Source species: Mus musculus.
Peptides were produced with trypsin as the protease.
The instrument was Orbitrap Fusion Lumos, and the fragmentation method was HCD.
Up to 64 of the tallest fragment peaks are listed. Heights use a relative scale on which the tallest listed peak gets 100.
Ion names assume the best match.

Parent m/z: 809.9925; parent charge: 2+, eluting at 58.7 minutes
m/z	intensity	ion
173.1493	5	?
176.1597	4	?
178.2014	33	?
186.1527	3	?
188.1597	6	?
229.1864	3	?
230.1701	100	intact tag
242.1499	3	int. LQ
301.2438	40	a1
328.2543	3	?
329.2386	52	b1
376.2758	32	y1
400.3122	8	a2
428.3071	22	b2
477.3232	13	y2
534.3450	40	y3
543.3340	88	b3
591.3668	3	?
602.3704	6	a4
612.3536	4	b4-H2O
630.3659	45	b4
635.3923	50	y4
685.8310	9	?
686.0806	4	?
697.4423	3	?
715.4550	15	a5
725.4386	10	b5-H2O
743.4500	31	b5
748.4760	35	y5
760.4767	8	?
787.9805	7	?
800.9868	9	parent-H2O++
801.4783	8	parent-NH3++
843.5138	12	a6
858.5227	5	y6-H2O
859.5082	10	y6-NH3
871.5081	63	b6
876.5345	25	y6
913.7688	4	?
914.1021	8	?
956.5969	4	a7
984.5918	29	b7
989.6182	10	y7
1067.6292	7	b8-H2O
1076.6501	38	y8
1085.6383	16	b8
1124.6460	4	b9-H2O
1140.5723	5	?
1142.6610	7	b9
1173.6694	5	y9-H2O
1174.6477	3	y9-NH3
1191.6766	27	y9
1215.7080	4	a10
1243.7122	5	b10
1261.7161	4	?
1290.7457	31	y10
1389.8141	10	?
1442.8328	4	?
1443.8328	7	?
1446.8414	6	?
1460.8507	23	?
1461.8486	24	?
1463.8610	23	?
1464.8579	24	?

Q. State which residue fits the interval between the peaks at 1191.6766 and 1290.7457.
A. Between the peaks lies a gap of 99.0691, matching valine (V), for which the residue mass is 99.0684.

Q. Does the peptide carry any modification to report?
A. Yes. Present: a TMT 6/10/11-plex tag on the N-terminus and a TMT 6/10/11-plex tag on K11.

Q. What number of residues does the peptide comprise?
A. 11 amino acid residues.

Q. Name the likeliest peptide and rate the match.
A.
1) [+229.1629]-VVDSLQLTGTK[+229.1629] [0.99]

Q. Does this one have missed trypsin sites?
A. No.